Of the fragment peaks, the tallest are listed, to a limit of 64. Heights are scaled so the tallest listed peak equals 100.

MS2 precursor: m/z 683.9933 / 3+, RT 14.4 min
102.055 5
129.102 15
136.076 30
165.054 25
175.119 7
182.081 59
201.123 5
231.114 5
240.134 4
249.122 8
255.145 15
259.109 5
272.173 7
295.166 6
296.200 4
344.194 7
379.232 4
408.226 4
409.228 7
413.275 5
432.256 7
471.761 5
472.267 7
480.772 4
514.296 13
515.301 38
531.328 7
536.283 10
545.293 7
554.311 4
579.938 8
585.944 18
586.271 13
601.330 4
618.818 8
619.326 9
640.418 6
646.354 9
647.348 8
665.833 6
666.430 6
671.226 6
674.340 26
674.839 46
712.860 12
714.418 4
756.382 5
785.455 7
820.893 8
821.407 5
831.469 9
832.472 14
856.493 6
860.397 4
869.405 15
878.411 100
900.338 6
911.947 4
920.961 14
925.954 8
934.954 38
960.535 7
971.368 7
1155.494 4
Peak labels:
182.081 → y1 +Y
295.166 → y2 +L
344.194 → b4
601.330 → b6 +KE
714.418 → b7 +L
785.455 → b8 +A
856.493 → b9 +A
712.860 → b14++
756.382 → b15++ +S
820.893 → b16++ +E
878.411 → b17++ +D
934.954 → b18++ +L
255.145 → b3-H2O
869.405 → b17-H2O++
925.954 → b18-H2O++
102.055 → imm. E
136.076 → imm. Y
Call: SGKAKELAATQSHDSEDLY
ID confidence: 99%
Share of listed intensity explained: 42%
Backbone bonds with an ion: 10 of 18
Protein match: Capsular exopolysaccharide family (Amuc_1413, B2UKW3)
Position in protein: 717-735
Protein's organism: Akkermansia muciniphila
Neutral mass: 2048.958 Da
Likely also present: EFEQGKDVGSIR (2+, m/z 682.84): y1 175.119, y4 432.256, y5 531.328, y6 646.354, y8 831.469

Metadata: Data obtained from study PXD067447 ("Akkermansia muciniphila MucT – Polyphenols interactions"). The biological material was derived from Akkermansia muciniphila ATCC BAA-835. Sample conditions: strain: MucT (ATCC BAA-835); material: cells; medium: basal medium; treatment: vehicle control; time: 21 h. The proteins were cleaved with trypsin. Instrument: Orbitrap Exploris 480, HCD.